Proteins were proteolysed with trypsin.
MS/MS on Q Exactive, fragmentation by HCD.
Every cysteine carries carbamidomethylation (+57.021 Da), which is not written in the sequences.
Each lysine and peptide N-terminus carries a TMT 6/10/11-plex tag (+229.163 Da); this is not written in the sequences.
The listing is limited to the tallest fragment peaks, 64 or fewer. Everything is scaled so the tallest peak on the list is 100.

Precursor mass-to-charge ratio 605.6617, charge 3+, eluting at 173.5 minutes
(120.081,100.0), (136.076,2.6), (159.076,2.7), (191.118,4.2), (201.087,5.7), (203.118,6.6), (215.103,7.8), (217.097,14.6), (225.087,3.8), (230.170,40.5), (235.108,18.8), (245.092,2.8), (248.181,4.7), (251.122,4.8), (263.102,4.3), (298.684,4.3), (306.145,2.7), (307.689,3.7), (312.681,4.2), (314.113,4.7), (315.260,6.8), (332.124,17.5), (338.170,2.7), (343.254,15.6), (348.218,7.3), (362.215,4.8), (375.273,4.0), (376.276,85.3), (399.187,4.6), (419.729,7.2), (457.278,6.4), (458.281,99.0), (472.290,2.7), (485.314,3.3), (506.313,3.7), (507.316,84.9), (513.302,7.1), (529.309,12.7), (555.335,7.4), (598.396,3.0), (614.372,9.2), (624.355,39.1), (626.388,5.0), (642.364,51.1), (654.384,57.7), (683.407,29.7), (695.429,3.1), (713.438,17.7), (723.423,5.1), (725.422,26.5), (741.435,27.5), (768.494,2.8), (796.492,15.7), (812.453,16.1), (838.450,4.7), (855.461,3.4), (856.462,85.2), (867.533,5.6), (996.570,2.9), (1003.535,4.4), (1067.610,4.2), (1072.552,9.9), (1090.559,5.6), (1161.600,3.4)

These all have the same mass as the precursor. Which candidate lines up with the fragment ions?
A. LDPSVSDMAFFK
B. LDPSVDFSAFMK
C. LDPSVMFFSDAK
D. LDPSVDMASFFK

LDPSVDFSAFMK, option B.

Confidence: confident, 99%
Peak identities: 120.081 = Imm-F; 159.076 = int(SA); 215.103 = int(VD); 217.097 = int(FS-H2O); 230.170 = whole tag; 235.108 = int(FS); 263.102 = int(DF); 306.145 = int(FSA); 315.260 = a(1); 343.254 = b(1); 376.276 = y(1); 399.187 = int(DPSV); 458.281 = b(2); 507.316 = y(2); 555.335 = b(3); 614.372 = a(4); 624.355 = b(4)-H2O; 642.364 = b(4); 654.384 = y(3); 713.438 = a(5); 723.423 = b(5)-H2O; 725.422 = y(4); 741.435 = b(5); 812.453 = y(5); 838.450 = b(6)-H2O; 856.462 = b(6); 1003.535 = b(7); 1072.552 = b(8)-H2O; 1090.559 = b(8); 1161.600 = b(9)